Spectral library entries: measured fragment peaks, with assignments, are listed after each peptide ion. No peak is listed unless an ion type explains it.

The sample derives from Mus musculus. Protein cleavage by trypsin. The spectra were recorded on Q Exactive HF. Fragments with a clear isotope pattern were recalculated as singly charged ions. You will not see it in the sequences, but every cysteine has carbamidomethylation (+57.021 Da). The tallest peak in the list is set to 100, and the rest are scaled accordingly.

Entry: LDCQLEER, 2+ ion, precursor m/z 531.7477
84.044	5	imm(E-H2O)
86.096	100	imm(L/I)
101.071	3	imm(Q)
112.087	4	imm(R-NH3)
133.043	21	imm(C(cam))
158.092	6	y1-NH3
175.119	33	y1
201.123	16	a2
229.118	11	b2
304.161	26	y2
389.146	5	b3
433.201	16	y3
546.288	21	y4
657.323	6	y5-NH3
674.343	10	y5
834.366	11	y6
949.403	5	y7
Estimated confidence: high

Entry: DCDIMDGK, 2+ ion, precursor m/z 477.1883
84.081	33	imm(K-NH3)
86.096	100	imm(L/I)
88.039	52	a1
104.052	17	imm(M)
129.102	59	y1-H2O
130.086	24	y1-NH3
133.043	14	imm(C(cam))
147.112	49	y1
186.123	10	y2-H2O
204.134	82	y2
248.069	14	a2
276.064	30	b2
319.161	50	y3
391.090	19	b3
450.199	35	y4
563.283	17	y5
678.310	17	y6
Estimated confidence: high

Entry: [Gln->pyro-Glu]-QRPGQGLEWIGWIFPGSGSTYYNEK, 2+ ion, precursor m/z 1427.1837
258.144	8	y2-H2O
268.139	7	b2
276.154	5	y2
278.113	4	int. YN
299.136	5	int. PGSG
373.170	7	y3-NH3
390.196	14	y3
536.235	4	y4-NH3
553.258	20	y4
582.285	4	int. PGQGLE
716.322	14	y5
817.369	6	y6
821.423	6	a8
849.417	28	b8
961.421	10	y8
1007.503	7	a9
1035.496	12	b9
1105.475	5	y10
1120.589	27	a10
1148.577	16	b10
1184.509	6	y11-H2O
1185.498	17	y11-NH3
1202.527	92	y11
1205.598	15	b11
1331.583	9	y12-H2O
1349.596	35	y12
1363.677	10	a12
1391.681	24	b12
1418.677	5	precursor-NH3(2+)
1462.689	8	y13
1476.761	55	a13
1504.761	47	b13
1623.838	59	a14
1651.827	100	b14
1892.932	4	b17
2138.053	5	b20
2853.349	52	precursor
Estimated confidence: high